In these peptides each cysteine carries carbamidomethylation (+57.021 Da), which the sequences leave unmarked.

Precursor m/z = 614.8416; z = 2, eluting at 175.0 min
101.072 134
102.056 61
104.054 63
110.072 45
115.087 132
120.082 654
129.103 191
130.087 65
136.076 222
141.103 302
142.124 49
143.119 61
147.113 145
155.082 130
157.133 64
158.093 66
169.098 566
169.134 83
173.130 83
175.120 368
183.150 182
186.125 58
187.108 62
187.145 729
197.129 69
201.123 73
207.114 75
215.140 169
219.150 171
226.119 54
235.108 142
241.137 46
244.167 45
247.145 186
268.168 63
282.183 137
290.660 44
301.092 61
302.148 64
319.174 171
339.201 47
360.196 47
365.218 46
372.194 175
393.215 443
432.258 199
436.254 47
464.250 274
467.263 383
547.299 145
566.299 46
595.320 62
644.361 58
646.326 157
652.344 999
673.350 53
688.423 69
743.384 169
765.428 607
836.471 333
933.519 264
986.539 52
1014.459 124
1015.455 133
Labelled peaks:
175.120 y1
319.174 y3
432.258 y4
595.320 y5
652.344 y6
765.428 y7
836.471 y8
933.519 y9
467.263 y9(2+)
393.215 b4
464.250 b5
158.093 y1-17
302.148 y3-17
986.539 y10-18
207.114 b2-18
197.129 a2
268.168 a3
365.218 a4
436.254 a5
141.103 internal AP-28
169.098 internal AP
282.183 internal LAP
101.072 immonium Q
136.076 immonium Y
Candidate peptides:
1. [Gln->pyro-Glu]-QLAPALGYLGSR, 0.99
Modifications: cyclisation to pyroglutamate on the N-terminus; Molecular formula: C56H89N15O16; Calculated mass: 1227.6612 Da; Matched intensity: 54%; Measured neutral mass: 1227.669 Da; Order not shown by the fragments: Q1-A3, G10-S11

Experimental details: Origin (species): Homo sapiens. Sample conditions: method: Q Exactive, LC-MS/MS. Acquired with HCD fragmentation.